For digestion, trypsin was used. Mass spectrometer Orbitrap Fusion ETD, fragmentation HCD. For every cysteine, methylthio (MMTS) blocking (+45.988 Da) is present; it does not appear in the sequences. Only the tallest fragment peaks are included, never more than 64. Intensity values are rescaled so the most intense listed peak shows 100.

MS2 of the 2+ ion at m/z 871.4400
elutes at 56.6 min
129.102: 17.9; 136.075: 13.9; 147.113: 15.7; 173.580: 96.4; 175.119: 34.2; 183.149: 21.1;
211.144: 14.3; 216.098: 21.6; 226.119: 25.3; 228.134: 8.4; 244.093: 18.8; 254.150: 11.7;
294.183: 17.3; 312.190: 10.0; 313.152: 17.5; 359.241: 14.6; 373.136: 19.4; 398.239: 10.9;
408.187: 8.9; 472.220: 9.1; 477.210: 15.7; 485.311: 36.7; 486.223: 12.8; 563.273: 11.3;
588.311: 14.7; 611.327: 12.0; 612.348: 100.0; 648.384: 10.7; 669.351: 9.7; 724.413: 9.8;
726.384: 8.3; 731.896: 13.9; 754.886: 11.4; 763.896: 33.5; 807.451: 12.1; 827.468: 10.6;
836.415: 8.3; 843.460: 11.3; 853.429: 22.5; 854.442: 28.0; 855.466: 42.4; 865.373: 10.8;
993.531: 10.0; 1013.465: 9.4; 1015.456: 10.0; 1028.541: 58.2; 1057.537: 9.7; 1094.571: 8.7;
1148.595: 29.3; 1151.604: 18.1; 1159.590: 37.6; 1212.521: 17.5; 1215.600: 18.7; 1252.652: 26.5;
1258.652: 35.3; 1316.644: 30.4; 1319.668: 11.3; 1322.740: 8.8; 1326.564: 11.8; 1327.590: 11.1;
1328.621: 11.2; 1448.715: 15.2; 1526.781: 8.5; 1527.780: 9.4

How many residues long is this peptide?
Residue count: 15.

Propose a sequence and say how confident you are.
  TNPITGTWM(ox)LHDAIR: 95%

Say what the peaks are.
175.119: y1+; 763.896: y13++; 1316.644: y11+; 1252.652: y11-CH4SO+; 853.429: b8-H2O+; 216.098: b2+; 1215.600: y10+; 1151.604: y10-CH4SO+; 313.152: b3+; 359.241: y3+; 731.896: y13-CH4SO++; 807.451: y7-CH4SO+; 611.327: y5+; 754.886: y13-H2O++; 993.531: y8-CH4SO+; 724.413: y6+; 1057.537: y8+; 1527.780: y13+ 13C; 1094.571: y9-CH4SO+; 1526.781: y13+

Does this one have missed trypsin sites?
None present.